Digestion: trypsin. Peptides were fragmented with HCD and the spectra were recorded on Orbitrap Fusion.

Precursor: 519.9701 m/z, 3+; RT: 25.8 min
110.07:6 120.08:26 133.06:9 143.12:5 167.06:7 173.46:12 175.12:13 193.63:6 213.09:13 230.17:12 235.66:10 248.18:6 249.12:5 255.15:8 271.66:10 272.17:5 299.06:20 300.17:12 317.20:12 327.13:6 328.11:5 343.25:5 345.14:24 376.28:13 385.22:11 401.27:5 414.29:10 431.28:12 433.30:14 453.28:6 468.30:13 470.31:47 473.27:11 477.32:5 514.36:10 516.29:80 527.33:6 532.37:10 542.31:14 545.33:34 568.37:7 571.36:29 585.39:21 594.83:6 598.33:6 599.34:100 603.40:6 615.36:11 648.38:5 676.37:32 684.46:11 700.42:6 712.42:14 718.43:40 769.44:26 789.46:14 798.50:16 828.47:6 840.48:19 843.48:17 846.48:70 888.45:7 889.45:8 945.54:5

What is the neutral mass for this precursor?
1556.888 Da, the result of (m/z minus 1.00728) times 3.

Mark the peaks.
mz,ion
175.12,y1 +R
470.31,y4 +PVV
235.66,y4(2+)
571.36,y5 +T
718.43,y6 +F
789.46,y7 +A
846.48,y8 +G
317.20,b1 +(+229.16)-S
542.31,b3 +PQ
599.34,b4 +G
712.42,b5 +L
769.44,b6 +G
840.48,b7 +A
453.28,y4-NH3
700.42,y6-H2O
828.47,y8-H2O
249.12,FT internal
120.08,immonium F
230.17,cleaved tag

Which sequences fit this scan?
(+229.16)-SPQGLGAFTPVVR 99%

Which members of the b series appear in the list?
b1, b3, b4, b5, b6 and b7.

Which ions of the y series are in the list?
y1, y4, y5, y6, y7 and y8.